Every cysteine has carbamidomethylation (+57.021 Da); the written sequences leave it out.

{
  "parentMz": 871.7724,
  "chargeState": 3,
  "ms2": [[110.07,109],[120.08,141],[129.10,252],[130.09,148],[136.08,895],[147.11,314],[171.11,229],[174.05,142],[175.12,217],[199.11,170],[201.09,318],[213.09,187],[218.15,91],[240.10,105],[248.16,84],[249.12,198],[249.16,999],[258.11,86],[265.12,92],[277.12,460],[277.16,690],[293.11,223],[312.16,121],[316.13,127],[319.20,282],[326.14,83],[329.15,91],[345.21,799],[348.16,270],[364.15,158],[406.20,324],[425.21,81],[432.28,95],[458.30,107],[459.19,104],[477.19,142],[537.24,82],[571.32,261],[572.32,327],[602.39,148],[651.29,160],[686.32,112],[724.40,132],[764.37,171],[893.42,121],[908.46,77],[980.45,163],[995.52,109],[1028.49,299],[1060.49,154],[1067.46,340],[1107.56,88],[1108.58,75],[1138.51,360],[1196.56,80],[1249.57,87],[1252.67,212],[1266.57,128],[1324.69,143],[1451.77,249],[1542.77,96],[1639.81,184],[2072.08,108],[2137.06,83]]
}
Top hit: IYEAPDVM(+15.99)NLAQWTLQHEIPTK
Match probability: 90%
PTMs: oxidation on M8
Molecular formula: C118H181N29O36S
Theoretical neutral mass: 2612.2945 Da
Bond coverage: 9 of 21
Neutral mass: 2612.295 Da
Residues whose order the peaks leave open: I1-Y2, A4-L10, A11-Q12, W13-Q16, H17-E18
Ions assigned: 147.11 = y1 +K, 248.16 = y2 +T, 345.21 = y3 +P, 458.30 = y4 +I, 724.40 = y6 +HE, 1252.67 = y10, 1451.77 = y12 +AQ, 277.16 = b2 +IY, 406.20 = b3 +E, 129.10 = y1-H2O, 130.09 = y1-NH3, 249.16 = a2, 312.16 = int(PDV), 364.15 = int(YEA), 459.19 = int(PDVM(+15.99)), 686.32 = int(PDVM(+15.99)NL), 110.07 = imm H, 136.08 = imm Y

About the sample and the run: Species in the dataset: Spodoptera frugiperda and Trichoplusia ni. Recorded for this sample: strain: Sf21; material: cells; extract: tryptic peptides, high pH reversed-phase prefractionated; method: MaxQuant Andromeda peak list, HCD FTMS. The digesting enzyme was trypsin. Fragment m/z values are singly charged equivalents where a charge could be assigned, and as recorded otherwise.